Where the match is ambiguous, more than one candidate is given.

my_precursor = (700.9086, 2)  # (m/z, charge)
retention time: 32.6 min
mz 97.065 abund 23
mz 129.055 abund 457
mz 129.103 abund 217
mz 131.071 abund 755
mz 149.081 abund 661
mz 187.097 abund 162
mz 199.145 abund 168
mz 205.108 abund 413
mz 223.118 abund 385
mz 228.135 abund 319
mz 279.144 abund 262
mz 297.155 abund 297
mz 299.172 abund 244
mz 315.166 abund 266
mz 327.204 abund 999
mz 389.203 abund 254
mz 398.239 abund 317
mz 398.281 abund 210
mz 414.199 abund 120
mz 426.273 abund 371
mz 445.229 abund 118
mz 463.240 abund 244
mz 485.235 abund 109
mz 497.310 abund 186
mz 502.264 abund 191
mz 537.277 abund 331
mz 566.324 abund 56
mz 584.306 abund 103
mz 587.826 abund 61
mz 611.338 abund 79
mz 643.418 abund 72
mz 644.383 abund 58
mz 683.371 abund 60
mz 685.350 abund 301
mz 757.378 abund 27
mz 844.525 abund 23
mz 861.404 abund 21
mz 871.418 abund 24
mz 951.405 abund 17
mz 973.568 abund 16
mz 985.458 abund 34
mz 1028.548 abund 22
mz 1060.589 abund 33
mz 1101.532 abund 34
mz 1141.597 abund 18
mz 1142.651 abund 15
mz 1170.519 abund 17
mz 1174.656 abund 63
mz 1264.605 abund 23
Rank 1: LLNSEQKNTLLK - fairly high
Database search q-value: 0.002
Protein match: Merozoite surface protein 1 (MSP1, Q8I0U8)
Residues: 1414-1425
Measured neutral mass: 1399.803 Da
Fragment assignments:
b6 685.350
y1-H2O 129.103
y10 1174.656
y10++ 587.826
y9 1060.589
y7 844.525
b9 1028.548
y8 973.568

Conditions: Species sampled: Plasmodium falciparum 3D7. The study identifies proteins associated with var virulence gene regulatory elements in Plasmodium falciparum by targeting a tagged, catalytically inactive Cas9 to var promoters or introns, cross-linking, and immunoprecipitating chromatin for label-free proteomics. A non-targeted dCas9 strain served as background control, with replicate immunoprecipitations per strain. The sample: strain: 3D7. Proteins were cut into peptides with trypsin. Note that the data were acquired on Q Exactive HF-X with HCD fragmentation.